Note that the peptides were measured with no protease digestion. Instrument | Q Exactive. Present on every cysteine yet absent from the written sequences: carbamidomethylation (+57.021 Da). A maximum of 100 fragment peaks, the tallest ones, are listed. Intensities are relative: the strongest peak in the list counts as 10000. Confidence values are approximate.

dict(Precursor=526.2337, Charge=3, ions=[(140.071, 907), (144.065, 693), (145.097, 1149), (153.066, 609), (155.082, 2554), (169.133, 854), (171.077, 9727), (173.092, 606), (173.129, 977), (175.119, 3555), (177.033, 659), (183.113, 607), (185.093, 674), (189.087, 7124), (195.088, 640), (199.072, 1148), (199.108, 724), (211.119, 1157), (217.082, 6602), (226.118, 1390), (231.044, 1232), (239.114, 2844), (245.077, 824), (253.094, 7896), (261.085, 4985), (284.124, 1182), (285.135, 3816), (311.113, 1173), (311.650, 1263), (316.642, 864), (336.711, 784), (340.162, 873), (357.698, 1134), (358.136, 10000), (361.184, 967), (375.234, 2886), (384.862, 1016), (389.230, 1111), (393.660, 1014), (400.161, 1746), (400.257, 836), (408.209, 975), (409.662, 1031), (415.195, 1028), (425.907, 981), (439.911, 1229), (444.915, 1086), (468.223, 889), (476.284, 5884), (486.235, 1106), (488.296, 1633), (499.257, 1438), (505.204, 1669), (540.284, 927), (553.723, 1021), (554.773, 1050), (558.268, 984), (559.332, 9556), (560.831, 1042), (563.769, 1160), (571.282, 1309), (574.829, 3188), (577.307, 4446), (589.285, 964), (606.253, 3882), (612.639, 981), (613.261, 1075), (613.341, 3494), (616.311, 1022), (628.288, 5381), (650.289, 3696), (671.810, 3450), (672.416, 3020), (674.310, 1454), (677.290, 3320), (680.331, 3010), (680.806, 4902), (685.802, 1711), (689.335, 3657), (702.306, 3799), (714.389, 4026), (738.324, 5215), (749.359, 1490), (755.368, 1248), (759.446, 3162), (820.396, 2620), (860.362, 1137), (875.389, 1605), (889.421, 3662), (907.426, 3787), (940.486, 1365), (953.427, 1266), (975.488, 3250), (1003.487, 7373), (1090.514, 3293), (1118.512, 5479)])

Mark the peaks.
{"y(3)": 358.136, "y(4)": 505.204, "y(5)": 606.253, "y(6)": 677.290, "y(8)": 875.389, "y(12)²⁺": 680.806, "y(13)²⁺": 738.324, "b(2)": 217.082, "b(6)": 702.306, "y(12)-H2O²⁺": 671.810, "b(2)-H2O": 199.072, "b(5)-H2O": 613.261, "b(9)-H2O": 953.427, "a(2)": 189.087, "a(6)": 674.310, "int FHD": 400.161, "int EER": 415.195, "int EERA": 486.235}

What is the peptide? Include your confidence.
1) TDEERAPTATFHDS - confident

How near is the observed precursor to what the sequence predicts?
Calculation gives m/z 526.2340, hence an error of -0.5 ppm.

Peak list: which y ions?
y3, y4, y5, y6, y8, y12 and y13.

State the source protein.
WD repeat and FYVE domain-containing protein 2 (Wdfy2, Q8BUB4, Mus musculus), residues 352 to 365.